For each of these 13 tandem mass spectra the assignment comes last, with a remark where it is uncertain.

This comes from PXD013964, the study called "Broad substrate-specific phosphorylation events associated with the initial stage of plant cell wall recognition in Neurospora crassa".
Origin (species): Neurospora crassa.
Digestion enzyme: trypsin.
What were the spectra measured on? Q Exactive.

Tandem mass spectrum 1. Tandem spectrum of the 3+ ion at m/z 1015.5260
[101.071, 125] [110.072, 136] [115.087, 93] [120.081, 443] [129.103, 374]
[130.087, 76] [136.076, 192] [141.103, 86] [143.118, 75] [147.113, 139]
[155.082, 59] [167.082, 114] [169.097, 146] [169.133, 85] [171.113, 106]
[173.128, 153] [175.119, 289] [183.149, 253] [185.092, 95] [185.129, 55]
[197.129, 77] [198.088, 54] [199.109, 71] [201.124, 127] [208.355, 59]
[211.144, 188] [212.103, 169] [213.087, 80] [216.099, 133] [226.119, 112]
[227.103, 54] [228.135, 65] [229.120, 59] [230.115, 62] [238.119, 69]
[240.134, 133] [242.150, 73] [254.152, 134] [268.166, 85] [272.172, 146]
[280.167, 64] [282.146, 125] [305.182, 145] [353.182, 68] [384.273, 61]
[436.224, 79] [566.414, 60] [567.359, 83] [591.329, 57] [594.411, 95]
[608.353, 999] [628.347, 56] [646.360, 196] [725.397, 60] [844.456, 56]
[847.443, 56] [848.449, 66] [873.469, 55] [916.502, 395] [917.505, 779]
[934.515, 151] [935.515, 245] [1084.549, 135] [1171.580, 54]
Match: VKRPIPLGIQTN[Deamidated]GINTASPNSAS[Phospho]PLMSAK selected as M+1 - 70%; alternatively VKRPIPLGIQTNGIN[Deamidated]TASPNSAS[Phospho]PLMSAK selected as M+1 - 15%; alternatively none of these - 15%
Peak assignments (top candidate): 101.07 immonium Q; 129.10 y1-H2O; 130.09 y1-NH3; 147.11 y1; 201.12 y2-NH3; 211.14 b2-NH3; 305.18 y3; 384.27 b3; 436.22 y4; 566.41 a5; 594.41 b5; 628.35 y6-H2O; 646.36 y6; 1084.55 y11-H3PO4; 1171.58 y12-H3PO4

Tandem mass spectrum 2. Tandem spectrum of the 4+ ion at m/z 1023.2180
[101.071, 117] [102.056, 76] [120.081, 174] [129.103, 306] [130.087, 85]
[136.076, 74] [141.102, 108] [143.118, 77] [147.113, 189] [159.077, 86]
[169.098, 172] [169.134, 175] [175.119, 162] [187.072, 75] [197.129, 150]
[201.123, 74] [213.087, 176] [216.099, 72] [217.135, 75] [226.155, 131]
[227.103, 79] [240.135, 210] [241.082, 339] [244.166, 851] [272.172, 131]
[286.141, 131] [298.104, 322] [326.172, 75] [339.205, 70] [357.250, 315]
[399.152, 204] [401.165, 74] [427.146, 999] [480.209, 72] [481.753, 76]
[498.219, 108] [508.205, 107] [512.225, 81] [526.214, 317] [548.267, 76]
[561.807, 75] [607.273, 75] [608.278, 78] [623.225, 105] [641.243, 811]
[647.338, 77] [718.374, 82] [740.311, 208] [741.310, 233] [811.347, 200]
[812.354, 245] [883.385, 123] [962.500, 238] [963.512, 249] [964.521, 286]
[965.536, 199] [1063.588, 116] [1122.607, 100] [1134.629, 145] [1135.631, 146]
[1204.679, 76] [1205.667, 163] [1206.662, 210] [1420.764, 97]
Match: none found

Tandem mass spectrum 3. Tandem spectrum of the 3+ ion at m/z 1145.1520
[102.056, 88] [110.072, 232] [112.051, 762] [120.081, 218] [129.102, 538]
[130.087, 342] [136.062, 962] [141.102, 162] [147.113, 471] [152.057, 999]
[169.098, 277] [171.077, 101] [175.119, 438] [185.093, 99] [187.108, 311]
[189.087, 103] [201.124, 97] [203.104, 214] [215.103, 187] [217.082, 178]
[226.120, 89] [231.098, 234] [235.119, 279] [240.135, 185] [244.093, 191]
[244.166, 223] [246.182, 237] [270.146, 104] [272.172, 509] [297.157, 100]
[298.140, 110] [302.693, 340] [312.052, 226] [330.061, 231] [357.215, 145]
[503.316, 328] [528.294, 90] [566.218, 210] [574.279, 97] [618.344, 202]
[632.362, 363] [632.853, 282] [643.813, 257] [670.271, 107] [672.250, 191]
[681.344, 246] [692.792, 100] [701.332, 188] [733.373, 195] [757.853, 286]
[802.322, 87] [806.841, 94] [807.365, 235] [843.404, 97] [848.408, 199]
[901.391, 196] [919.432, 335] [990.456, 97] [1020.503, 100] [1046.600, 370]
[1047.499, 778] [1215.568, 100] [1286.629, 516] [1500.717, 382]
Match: TEPHSGNVS[Phospho]EAGDLASTTDVAS[Phospho]VGAADDDKEVK selected as M+1 - 40%; alternatively TEPHS[Phospho]GNVSEAGDLASTTDVAS[Phospho]VGAADDDKEVK selected as M+1 - 35%; alternatively TEPHSGNVSEAGDLAS[Phospho]TTDVAS[Phospho]VGAADDDKEVK selected as M+1 - 5%; alternatively none of these - 20%
The doubt is over which residue is modified.
Peak assignments (top candidate): 102.06 immonium E; 110.07 immonium H; 129.10 y1-H2O; 130.09 y1-NH3; 147.11 y1; 203.10 a2; 231.10 b2; 244.09 int(AGD); 246.18 y2; 357.22 y3-H2O; 503.32 y4; 618.34 y5; 643.81 y13-H3PO4++; 672.25 b13-H2O++; 692.79 y13++; 733.37 y6; 848.41 y7; 919.43 y8; 990.46 y9; 1047.50 y10; 1215.57 y12-H3PO4; 1286.63 y13-H3PO4; 1500.72 y15-H3PO4

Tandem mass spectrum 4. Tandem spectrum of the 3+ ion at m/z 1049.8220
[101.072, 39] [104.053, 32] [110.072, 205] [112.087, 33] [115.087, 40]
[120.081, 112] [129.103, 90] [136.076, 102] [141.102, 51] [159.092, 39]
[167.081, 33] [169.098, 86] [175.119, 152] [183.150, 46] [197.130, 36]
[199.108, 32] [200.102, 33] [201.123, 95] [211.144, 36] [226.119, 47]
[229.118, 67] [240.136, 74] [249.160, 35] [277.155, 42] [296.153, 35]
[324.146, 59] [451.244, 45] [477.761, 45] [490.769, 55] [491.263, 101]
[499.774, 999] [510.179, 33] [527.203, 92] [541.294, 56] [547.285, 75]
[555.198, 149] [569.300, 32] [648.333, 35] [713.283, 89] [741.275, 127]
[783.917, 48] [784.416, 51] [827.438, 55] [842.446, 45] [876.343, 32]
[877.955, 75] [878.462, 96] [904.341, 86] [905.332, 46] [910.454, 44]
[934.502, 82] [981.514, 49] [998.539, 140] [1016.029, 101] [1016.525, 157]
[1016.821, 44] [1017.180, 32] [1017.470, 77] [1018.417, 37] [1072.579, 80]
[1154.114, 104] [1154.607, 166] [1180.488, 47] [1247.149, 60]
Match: MNGDHWYLYITSPTSSLT[Phospho]PPRTPTSSR selected as M+2 - 90%
Elemental formula: C135H206N37O46PS | Monoisotopic mass: 3144.4376 Da | Explained intensity: 77% | Stretches of unproven order: M1-H5, L8-Y9, I10-T18, P20-R21, P23-S26
Peak assignments: 104.05 immonium M; 110.07 immonium H; 112.09 immonium R-NH3; 136.08 immonium Y; 159.09 immonium W; 175.12 y1; 199.11 int(PT); 201.12 int(SL); 249.16 int(YL-CO); 277.16 int(YL); 296.15 int(HW-CO); 324.15 int(HW); 451.24 y8++; 490.77 y9-H2O++; 491.26 y9-NH3++; 499.77 y9++; 527.20 a5; 541.29 y10-H3PO4++; 547.29 y5; 555.20 b5; 648.33 y6; 713.28 a6; 741.28 b6; 783.92 y15-H3PO4++; 784.42 y15-H3PO4++ iso1; 827.44 y16-H3PO4++; 876.34 a7; 877.96 y17-H3PO4++; 878.46 y17-H3PO4++ iso1; 904.34 b7; 934.50 y18-H3PO4++; 981.51 y9-NH3; 998.54 y9; 1016.03 y19-H3PO4++; 1016.53 y19-H3PO4++ iso1; 1072.58 y20-H3PO4++; 1154.11 y21-H3PO4++; 1154.61 y21-H3PO4++ iso1; 1180.49 b9; 1247.15 y22-H3PO4++

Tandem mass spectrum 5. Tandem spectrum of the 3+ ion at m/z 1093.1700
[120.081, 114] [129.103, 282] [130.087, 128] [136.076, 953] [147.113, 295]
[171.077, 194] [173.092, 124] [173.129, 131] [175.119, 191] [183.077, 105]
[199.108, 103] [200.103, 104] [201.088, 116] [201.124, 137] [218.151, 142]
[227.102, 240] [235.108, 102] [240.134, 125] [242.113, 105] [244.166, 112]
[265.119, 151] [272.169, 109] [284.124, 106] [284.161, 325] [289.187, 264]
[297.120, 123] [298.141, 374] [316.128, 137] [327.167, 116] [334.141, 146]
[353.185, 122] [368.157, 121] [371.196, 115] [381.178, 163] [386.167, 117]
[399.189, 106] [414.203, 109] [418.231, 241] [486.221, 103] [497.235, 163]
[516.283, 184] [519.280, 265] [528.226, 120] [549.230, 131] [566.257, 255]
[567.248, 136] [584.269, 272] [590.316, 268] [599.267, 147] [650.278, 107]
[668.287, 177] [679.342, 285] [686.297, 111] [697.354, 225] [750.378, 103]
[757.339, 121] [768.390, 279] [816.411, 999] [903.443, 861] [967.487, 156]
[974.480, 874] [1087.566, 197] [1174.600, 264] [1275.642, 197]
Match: TS[Phospho]ISSGSIAQASTYSGSTAYTSIASPEATEAAK selected as M+2 - 25%; alternatively TSISSGS[Phospho]IAQASTYSGSTAYTSIASPEATEAAK selected as M+2 - 25%; alternatively TSISS[Phospho]GSIAQASTYSGSTAYTSIASPEATEAAK selected as M+2 - 10%; alternatively T[Phospho]SISSGSIAQASTYSGSTAYTSIASPEATEAAK selected as M+2 - 10%; alternatively none of these - 30%
The doubt is over which residue is modified.
Peak assignments (top candidate): 129.10 y1-H2O; 130.09 y1-NH3; 136.08 immonium Y; 147.11 y1; 171.08 b2-H3PO4; 173.09 int(TA); 183.08 int(EA-H2O); 199.11 int(PE-CO); 200.10 int(AQ); 201.09 int(EA); 201.12 y2-NH3; 218.15 y2; 227.10 int(PE); 235.11 int(AY); 265.12 int(TY); 284.16 b3-H3PO4; 289.19 y3; 298.14 int(PEA); 371.20 b4-H3PO4; 399.19 int(PEAT); 418.23 y4; 519.28 y5; 590.32 y6; 599.27 int(PEATEA); 816.41 y8; 903.44 y9; 974.48 y10; 1087.57 y11; 1174.60 y12; 1275.64 y13

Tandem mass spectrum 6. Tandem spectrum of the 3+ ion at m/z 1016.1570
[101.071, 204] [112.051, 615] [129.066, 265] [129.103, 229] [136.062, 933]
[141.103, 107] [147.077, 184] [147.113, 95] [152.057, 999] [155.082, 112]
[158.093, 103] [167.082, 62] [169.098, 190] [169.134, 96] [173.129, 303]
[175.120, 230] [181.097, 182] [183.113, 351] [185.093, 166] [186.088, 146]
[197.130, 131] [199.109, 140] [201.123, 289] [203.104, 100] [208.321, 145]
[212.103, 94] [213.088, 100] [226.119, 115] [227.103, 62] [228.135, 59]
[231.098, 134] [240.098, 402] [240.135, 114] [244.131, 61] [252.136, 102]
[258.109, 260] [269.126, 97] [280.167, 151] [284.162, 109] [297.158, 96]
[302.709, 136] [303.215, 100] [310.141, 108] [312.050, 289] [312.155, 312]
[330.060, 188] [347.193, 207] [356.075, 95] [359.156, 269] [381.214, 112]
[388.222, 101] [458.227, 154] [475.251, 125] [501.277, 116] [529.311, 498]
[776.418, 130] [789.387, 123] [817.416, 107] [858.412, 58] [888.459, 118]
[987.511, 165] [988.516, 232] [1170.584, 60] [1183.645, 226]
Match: VTEQPTVTTGPETTTTTTLSTSTT[Phospho]PERK selected as M+1 - 25%; alternatively VTEQPTVTTGPETTTTTTLSTS[Phospho]TTPERK selected as M+1 - 10%; alternatively VTEQPTVTTGPETTTTTTLS[Phospho]TSTTPERK selected as M+1 - 10%; alternatively VTEQPTVTTGPETTTTTTLST[Phospho]STTPERK selected as M+1 - 5%; alternatively none of these - 50%
The doubt is over which residue is modified.
Peak assignments (top candidate): 101.07 immonium Q; 129.10 y1-H2O; 147.11 y1; 173.13 a2; 183.11 b2-H2O; 201.12 b2; 303.22 y2; 312.16 b3-H2O; 458.23 b4; 529.31 y4; 988.52 y9-H3PO4

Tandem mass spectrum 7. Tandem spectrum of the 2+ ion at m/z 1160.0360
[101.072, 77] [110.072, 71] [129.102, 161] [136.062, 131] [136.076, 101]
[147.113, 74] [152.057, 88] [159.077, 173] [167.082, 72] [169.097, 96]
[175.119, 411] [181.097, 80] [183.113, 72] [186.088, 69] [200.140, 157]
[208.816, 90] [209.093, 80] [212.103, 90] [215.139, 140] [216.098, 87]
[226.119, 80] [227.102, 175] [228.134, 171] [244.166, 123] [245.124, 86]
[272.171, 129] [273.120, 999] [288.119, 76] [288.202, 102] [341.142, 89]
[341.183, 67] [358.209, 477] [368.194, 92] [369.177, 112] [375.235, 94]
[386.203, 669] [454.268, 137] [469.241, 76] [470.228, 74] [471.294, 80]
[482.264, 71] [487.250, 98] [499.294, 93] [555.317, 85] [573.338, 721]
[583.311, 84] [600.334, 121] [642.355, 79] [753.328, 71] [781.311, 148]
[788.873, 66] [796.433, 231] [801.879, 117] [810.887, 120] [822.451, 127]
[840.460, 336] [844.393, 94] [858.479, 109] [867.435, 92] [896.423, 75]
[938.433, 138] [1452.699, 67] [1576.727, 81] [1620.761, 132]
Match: SANLITPQDSSHEPTS[Phospho]PTSLR selected as M+1 - 98%
Elemental formula: C93H153N28O39P | Monoisotopic mass: 2317.0587 Da | Explained intensity: 66% | Stretches of unproven order: S1-A2, P7-E13, P14-S16, P17-T18
Peak assignments: 101.07 immonium Q; 110.07 immonium H; 159.08 b2; 175.12 y1; 186.09 int(AN); 200.14 int(NL-CO); 209.09 int(EP-H2O); 215.14 int(IT); 226.12 int(PQ); 227.10 int(EP); 228.13 int(NL); 245.12 a3; 273.12 b3; 288.20 y2; 358.21 y3-NH3; 368.19 b4-H2O; 369.18 b4-NH3; 375.24 y3; 386.20 b4; 471.29 a5; 482.26 b5-NH3; 499.29 b5; 555.32 y5-H2O; 573.34 y5; 583.31 b6-NH3; 600.33 b6; 642.36 y6-H3PO4; 810.89 y15-H3PO4++; 840.46 y8-H3PO4; 938.43 y8; 1620.76 y15-H3PO4

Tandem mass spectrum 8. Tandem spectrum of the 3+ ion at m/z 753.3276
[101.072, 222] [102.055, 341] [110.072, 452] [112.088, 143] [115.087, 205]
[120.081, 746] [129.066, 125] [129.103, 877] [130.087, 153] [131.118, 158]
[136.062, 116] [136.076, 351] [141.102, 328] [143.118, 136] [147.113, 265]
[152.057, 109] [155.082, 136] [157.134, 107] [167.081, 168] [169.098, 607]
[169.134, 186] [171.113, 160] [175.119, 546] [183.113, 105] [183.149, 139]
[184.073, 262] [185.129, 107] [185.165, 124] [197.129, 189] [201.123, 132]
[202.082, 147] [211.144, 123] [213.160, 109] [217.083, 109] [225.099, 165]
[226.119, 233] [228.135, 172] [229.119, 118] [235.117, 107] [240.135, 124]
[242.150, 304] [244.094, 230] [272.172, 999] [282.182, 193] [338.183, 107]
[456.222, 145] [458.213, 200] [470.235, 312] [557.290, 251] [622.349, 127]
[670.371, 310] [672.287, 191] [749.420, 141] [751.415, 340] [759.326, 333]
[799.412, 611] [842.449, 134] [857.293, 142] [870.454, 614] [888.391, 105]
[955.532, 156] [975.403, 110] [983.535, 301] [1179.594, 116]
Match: RWDVLEALNSSESSEDS[Phospho]PR selected as M+1 - 95%
Elemental formula: C90H142N27O39P | Monoisotopic mass: 2255.9696 Da | Explained intensity: 35% | Stretches of unproven order: R1-D3, N9-E12, S13-S17
Peak assignments: 102.06 immonium E; 112.09 immonium R-NH3; 175.12 y1; 272.17 y2; 456.22 y4-H3PO4; 458.21 b3; 557.29 b4; 670.37 b5; 672.29 y6-H3PO4; 759.33 y7-H3PO4; 799.41 b6; 842.45 a7; 857.29 y7; 870.45 b7; 955.53 a8; 975.40 y9-H3PO4; 983.54 b8

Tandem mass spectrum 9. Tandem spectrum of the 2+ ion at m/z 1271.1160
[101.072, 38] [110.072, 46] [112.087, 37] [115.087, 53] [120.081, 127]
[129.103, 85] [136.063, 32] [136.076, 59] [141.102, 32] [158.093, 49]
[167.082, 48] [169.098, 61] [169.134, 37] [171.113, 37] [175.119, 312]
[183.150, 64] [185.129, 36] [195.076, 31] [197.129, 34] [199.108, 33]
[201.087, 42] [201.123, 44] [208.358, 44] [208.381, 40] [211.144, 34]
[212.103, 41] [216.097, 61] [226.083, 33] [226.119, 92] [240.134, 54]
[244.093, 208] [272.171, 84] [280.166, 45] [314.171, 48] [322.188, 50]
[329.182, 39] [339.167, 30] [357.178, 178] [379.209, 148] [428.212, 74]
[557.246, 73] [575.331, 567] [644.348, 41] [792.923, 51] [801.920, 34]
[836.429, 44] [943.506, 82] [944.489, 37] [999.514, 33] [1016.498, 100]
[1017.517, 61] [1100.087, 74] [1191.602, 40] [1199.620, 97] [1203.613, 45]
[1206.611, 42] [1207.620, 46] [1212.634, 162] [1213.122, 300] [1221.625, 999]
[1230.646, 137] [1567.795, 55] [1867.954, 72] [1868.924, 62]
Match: NELAELTSPTLTRPGSMS[Phospho]PVGFR selected as M+1 - 95%
Elemental formula: C106H175N30O38PS | Monoisotopic mass: 2539.2142 Da | Explained intensity: 61% | Stretches of unproven order: N1-E2, E5-S18, P19-V20
Peak assignments: 112.09 immonium R-NH3; 120.08 immonium F; 158.09 y1-NH3; 169.13 int(PV-CO); 171.11 int(PT-CO); 175.12 y1; 185.13 int(LA); 197.13 int(PV); 199.11 int(PT); 201.09 int(AE); 216.10 a2; 226.08 b2-H2O; 244.09 b2; 314.17 int(ELA); 322.19 y2; 329.18 a3; 339.17 b3-H2O; 357.18 b3; 379.21 y3; 428.21 b4; 575.33 y5; 644.35 y6-H3PO4; 792.92 y15-H3PO4++; 836.43 y16-H3PO4++; 943.51 y18-H3PO4++; 1016.50 y10-H3PO4; 1100.09 y21-H3PO4++; 1221.63 parent-H3PO4++

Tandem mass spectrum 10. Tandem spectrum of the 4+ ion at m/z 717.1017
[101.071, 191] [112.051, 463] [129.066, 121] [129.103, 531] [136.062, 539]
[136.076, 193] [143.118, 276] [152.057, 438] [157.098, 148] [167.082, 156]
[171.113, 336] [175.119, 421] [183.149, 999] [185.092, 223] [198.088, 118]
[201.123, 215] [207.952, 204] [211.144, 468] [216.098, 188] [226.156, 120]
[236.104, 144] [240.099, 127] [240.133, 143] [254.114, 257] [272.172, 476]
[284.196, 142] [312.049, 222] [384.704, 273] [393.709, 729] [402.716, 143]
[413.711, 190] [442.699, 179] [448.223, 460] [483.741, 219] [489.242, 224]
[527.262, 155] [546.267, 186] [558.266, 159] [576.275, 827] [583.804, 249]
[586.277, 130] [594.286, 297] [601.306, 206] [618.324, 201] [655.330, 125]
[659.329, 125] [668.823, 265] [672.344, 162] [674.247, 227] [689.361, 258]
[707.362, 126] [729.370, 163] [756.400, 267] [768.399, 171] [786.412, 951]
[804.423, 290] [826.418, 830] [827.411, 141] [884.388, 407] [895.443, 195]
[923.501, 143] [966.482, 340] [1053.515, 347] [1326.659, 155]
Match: KPLAQQQETSQSPSSVAGGVPLSGT[Phospho]SSR selected as M+1 - 45%; alternatively KPLAQQQETSQSPSSVAGGVPLSGTS[Phospho]SR selected as M+1 - 20%; alternatively KPLAQQQETSQSPSSVAGGVPLSGTSS[Phospho]R selected as M+1 - 20%; alternatively none of these - 15%
The doubt is over which residue is modified.
Peak assignments (top candidate): 101.07 immonium Q; 175.12 y1; 226.16 b2; 393.71 y8-H3PO4++; 442.70 y8++; 489.24 y5-H3PO4; 576.28 y6-H3PO4; 655.33 b12-NH3++; 668.82 y14-H2O++; 672.34 y15-H3PO4++; 674.25 y6; 689.36 y7-H3PO4; 786.41 y8-H3PO4; 884.39 y8; 923.50 b8; 1326.66 b12

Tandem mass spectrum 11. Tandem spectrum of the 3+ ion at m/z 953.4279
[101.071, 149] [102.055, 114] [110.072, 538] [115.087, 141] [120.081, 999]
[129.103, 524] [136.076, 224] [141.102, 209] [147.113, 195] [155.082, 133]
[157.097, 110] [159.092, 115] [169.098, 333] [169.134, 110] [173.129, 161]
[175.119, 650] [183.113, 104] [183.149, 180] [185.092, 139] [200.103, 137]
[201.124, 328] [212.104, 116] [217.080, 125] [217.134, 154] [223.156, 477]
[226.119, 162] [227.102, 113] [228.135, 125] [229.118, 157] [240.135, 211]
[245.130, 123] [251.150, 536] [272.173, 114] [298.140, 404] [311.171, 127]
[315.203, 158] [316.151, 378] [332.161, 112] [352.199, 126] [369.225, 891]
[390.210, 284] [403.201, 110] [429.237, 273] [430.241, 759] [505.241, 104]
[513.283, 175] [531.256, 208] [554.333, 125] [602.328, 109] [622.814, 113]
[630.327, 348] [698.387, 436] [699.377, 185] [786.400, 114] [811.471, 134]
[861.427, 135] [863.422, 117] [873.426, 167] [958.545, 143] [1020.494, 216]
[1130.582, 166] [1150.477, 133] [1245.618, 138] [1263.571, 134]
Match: SPFAQVPGTSSPFGVS[Phospho]IFSSWT[Phospho]PTGR selected as M+1 - 65%; alternatively SPFAQVPGTSS[Phospho]PFGVSIFSSWT[Phospho]PTGR selected as M+1 - 10%; alternatively SPFAQVPGTSSPFGVS[Phospho]IFSS[Phospho]WTPTGR selected as M+1 - 5%; alternatively none of these - 20%
The doubt is over which residue is modified.
Peak assignments (top candidate): 101.07 immonium Q; 120.08 immonium F; 157.10 a2; 159.09 immonium W; 175.12 y1; 185.09 b2; 332.16 b3; 403.20 b4; 430.24 y4; 513.28 y5-H3PO4; 531.26 b5; 602.33 a6; 630.33 b6; 873.43 y8-H3PO4; 1020.49 y9-H3PO4; 1263.57 y23++

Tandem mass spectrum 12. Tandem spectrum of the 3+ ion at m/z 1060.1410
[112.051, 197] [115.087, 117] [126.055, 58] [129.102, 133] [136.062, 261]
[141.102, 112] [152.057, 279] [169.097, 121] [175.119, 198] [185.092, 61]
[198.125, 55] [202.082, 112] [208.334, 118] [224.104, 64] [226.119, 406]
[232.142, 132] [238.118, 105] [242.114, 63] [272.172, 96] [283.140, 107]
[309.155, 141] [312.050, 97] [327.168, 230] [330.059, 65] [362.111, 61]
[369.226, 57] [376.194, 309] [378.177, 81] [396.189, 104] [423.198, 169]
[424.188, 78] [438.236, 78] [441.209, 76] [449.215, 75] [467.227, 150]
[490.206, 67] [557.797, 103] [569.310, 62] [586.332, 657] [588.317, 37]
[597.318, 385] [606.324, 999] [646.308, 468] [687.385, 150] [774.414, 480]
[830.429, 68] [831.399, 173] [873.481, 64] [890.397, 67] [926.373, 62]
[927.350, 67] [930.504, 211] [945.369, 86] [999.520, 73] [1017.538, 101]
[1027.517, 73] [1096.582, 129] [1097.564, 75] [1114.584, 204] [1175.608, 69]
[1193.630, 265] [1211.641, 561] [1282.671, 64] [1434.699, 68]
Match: SNTN[Deamidated]GS[Phospho]SNGAAPANGTPQTSAPPSGVSTPIGSGR selected as M+1 - 30%; alternatively SNTNGS[Phospho]SNGAAPAN[Deamidated]GTPQTSAPPSGVSTPIGSGR selected as M+1 - 30%; alternatively SNTNGS[Phospho]SN[Deamidated]GAAPANGTPQTSAPPSGVSTPIGSGR selected as M+1 - 25%; alternatively none of these - 15%
Peak assignments (top candidate): 141.10 int(AP-CO); 169.10 int(AP); 175.12 y1; 185.09 int(PS); 198.13 int(PQ-CO); 202.08 b2; 224.10 int(PSG-H2O); 226.12 int(PQ); 232.14 y2; 242.11 int(PSG); 283.14 int(PAN); 309.16 int(TPQ-H2O); 327.17 int(TPQ); 376.19 y4; 438.24 int(PPSGV); 441.21 int(PANGT); 557.80 y12++; 569.31 y6-NH3; 586.33 y6; 597.32 y13-H2O++; 606.32 y13++; 687.39 y7; 774.41 y8; 873.48 y9; 930.50 y10; 999.52 y11-H2O; 1017.54 y11; 1096.58 y12-H2O; 1097.56 y12-NH3; 1114.58 y12; 1193.63 y13-H2O; 1211.64 y13; 1282.67 y14

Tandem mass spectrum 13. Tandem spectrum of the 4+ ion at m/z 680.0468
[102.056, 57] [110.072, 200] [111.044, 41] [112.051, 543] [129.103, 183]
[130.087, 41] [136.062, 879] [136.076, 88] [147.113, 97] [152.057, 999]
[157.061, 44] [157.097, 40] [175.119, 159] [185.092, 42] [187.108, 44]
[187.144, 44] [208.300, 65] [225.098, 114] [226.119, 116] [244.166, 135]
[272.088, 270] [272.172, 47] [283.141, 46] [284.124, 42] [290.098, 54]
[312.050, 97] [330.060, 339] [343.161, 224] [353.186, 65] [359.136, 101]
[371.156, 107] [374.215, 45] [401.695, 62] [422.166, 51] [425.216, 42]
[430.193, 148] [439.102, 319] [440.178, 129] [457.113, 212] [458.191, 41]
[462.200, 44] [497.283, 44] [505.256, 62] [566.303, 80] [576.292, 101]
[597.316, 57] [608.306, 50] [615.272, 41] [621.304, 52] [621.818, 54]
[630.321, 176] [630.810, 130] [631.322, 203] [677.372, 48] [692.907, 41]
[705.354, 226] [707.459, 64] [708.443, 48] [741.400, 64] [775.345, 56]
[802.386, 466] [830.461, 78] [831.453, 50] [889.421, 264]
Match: HSVTAPSRTSNGY[Phospho]DSANGEPSYNPK selected as M+1 - 35%; alternatively HSVTAPS[Phospho]RTSNGYDSANGEPSYNPK selected as M+1 - 5%; alternatively HSVTAPSRTSNGYDS[Phospho]ANGEPSYNPK selected as M+1 - 5%; alternatively none of these - 55%
The doubt is over which residue is modified.
Peak assignments (top candidate): 102.06 immonium E; 110.07 immonium H; 129.10 y1-H2O; 130.09 y1-NH3; 136.08 immonium Y; 147.11 y1; 225.10 b2; 244.17 y2; 353.19 y6++; 425.22 b4; 608.31 y5; 705.35 y6